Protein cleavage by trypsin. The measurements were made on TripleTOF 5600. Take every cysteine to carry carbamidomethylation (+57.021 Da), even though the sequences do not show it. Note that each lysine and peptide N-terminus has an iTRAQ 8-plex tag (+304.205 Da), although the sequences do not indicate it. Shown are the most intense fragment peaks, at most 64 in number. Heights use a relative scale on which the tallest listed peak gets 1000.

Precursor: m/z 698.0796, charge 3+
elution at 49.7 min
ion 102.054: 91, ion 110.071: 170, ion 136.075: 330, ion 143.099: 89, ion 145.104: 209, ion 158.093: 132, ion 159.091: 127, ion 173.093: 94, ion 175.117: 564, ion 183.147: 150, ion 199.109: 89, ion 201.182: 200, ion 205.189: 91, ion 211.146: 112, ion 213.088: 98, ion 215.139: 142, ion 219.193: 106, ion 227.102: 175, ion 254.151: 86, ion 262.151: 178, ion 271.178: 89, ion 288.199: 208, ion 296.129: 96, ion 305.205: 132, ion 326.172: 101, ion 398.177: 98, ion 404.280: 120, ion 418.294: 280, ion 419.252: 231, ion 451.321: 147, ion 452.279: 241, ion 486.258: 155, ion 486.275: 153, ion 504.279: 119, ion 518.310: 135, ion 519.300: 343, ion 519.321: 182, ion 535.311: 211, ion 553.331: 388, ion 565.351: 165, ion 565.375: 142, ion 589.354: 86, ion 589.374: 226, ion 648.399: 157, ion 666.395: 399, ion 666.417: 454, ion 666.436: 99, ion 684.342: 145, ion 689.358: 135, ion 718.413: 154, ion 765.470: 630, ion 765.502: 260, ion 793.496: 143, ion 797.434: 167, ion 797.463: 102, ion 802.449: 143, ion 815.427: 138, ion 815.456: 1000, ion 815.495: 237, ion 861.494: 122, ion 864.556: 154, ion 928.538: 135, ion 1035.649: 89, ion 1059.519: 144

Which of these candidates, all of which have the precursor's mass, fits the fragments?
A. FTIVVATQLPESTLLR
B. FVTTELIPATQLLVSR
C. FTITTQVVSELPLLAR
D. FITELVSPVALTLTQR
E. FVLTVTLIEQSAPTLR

Chosen: A (FTIVVATQLPESTLLR).

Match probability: 99%
Peak identities:
ion	m/z
y1	175.117
y2	288.199
y5	589.374
y6	718.413
y7	815.456
y8	928.538
b1	452.279
b2	553.331
b3	666.417
b4	765.470
b5	864.556
y1-NH3	158.093
y2-NH3	271.178
y7-H2O	797.463
b2-H2O	535.311
b3-H2O	648.399
imm E	102.054